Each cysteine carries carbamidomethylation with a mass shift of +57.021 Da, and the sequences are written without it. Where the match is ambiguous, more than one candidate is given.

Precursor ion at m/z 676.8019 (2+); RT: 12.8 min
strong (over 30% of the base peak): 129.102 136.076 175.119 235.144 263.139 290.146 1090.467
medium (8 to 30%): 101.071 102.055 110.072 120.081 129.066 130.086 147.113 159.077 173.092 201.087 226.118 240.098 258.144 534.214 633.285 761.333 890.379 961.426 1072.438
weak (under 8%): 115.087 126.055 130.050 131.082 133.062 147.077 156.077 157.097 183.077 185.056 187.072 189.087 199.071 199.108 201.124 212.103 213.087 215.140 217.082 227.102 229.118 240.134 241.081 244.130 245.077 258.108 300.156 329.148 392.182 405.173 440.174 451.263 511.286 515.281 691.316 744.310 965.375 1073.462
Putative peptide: YVEAEQVEDDR [secure]
Modifications: none
Elemental formula: C56H85N15O24
Calculated monoisotopic mass: 1351.5892 Da
Backbone bonds with an ion: 9 of 10
Taxon: Homo sapiens
Observed mass: 1351.589 Da
Order not shown by the fragments: Y1-V2
Interpreted peaks: 101.071 Q immonium | 102.055 E immonium | 136.076 Y immonium | 173.092 EA-CO internal | 175.119 y(1) | 183.077 EA-H2O internal | 201.087 EA internal | 201.124 VE-CO internal | 217.082 ED-CO internal | 229.118 VE internal | 235.144 a(2) | 240.098 EQ-H2O internal | 245.077 ED internal | 258.108 EQ internal | 263.139 b(2) | 290.146 y(2) | 300.156 VEA internal | 329.148 AEQ internal | 392.182 b(3) | 405.173 y(3) | 534.214 y(4) | 633.285 y(5) | 744.310 y(6)-NH3 | 761.333 y(6) | 890.379 y(7) | 961.426 y(8) | 1090.467 y(9)

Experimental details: This one is from Homo sapiens. The sample: run type: fraction series; material: post-mortem brain tissue; clinical group: dementia; fraction: ERLIC fraction 17. Precursor fragmentation: HCD.